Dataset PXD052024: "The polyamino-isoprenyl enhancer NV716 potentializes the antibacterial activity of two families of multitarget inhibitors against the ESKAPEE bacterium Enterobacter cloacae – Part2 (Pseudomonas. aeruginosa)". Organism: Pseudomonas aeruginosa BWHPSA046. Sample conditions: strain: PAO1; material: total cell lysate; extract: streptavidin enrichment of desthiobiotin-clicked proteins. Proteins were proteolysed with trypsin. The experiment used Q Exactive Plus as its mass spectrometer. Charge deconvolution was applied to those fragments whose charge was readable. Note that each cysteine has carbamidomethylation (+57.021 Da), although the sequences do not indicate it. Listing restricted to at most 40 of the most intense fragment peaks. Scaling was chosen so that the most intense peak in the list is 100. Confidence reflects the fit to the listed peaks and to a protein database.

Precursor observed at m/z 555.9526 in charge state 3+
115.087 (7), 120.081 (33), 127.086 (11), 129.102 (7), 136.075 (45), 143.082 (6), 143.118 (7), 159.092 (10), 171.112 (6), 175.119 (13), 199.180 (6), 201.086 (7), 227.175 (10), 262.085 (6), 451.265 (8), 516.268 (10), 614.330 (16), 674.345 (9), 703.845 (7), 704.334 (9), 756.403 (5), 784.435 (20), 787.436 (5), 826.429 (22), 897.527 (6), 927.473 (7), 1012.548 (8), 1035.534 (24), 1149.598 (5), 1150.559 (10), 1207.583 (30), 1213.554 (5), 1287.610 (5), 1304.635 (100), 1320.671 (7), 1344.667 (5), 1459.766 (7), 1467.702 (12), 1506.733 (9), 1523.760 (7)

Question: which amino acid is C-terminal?
Arginine, written R.

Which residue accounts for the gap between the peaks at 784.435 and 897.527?
They sit 113.092 apart, and that matches leucine or isoleucine (L/I) (residue mass 113.084).

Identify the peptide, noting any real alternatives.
{"AAVQM(ox)HDIGLYLYR": 0.99}

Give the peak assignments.
y1: 175.119
y3: 451.265
y4: 614.330
y6: 784.435
y7: 897.527
y8: 1012.548
y9: 1149.598
y12: 1523.760
b2: 143.082
y11-H2O^2: 703.845
y11-NH3^2: 704.334
y12-CH4SO: 1459.766
y12-NH3: 1506.733
a2: 115.087
Imm-Y: 136.075

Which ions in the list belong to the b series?
b2.

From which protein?
Sulfite reductase (CAZ10_30890, A0A0C7CWV3), residues 178 to 191; number of other genes with the same peptide: 7.

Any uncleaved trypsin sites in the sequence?
No missed sites.